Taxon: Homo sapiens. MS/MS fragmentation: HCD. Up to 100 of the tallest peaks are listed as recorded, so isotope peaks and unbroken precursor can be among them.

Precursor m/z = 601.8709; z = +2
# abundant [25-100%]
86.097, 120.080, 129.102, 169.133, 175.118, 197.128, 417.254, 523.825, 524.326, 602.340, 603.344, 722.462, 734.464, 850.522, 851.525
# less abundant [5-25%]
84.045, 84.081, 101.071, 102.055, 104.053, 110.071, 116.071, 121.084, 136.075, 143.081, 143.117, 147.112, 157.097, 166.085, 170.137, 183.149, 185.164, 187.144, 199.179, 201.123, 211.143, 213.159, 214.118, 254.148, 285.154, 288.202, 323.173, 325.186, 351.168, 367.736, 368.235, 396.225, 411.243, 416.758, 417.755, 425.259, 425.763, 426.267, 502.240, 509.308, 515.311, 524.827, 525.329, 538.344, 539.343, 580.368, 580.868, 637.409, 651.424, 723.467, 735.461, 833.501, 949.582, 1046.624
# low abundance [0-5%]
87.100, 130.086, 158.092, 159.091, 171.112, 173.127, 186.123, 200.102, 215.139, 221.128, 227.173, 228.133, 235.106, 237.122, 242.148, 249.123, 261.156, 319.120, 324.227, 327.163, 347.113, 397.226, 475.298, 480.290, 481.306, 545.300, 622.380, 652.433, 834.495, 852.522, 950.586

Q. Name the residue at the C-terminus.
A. R = arginine.

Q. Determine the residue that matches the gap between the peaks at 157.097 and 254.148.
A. The two peaks differ by 97.051; this matches proline (P), residue mass 97.053.

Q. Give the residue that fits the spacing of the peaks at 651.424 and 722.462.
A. The gap is 71.038, which matches alanine (A), residue mass 71.037.

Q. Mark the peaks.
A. 175.118 [y1 +R], 288.202 [y2 +L], 425.259 [y3 +H], 538.344 [y4 +L], 651.424 [y5 +L], 722.462 [y6 +A], 850.522 [y7 +Q], 949.582 [y8 +V], 475.298 [y8++], 523.825 [y9++ +P], 157.097 [b1 +[+43.0058]-I], 254.148 [b2 +P], 158.092 [y1-NH3], 833.501 [y7-NH3], 417.254 [y7-NH3++], 515.311 [y9-NH3++], 129.102 [a1], 169.133 [int. PV-CO], 197.128 [int. PV], 199.179 [int. LL-CO], 200.102 [int. QA], 227.173 [int. LL], 228.133 [int. VQ], 325.186 [int. PVQ], 426.267 [int. QALL], 509.308 [int. PVQAL], 84.045 [Q-NH3 immonium], 86.097 [L/I immonium], 101.071 [Q immonium], 110.071 [H immonium], 87.100 [L/I immonium M+1], 170.137 [int. PV-CO M+1], 417.755 [y7-NH3++ M+1], 524.326 [y9++ M+1], 524.827 [y9++ M+2], 525.329 [y9++ M+3], 539.343 [y4 M+1], 652.433 [y5 M+1], 723.467 [y6 M+1], 851.525 [y7 M+1], 852.522 [y7 M+2], 950.586 [y8 M+1]

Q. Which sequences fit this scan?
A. [+43.0058]-IPVQALLHLR
Posterior probability: 0.99

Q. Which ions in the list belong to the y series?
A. y1, y2, y3, y4, y5, y6, y7, y8 and y9.

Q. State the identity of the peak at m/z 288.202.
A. Assignment for m/z 288.202: y2, i.e. the last 2 residues (LR), charge 1+.

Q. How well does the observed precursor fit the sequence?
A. The calculated m/z equals 601.8720; accordingly, the error equals -1.9 ppm.

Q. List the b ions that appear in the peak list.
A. b1 and b2.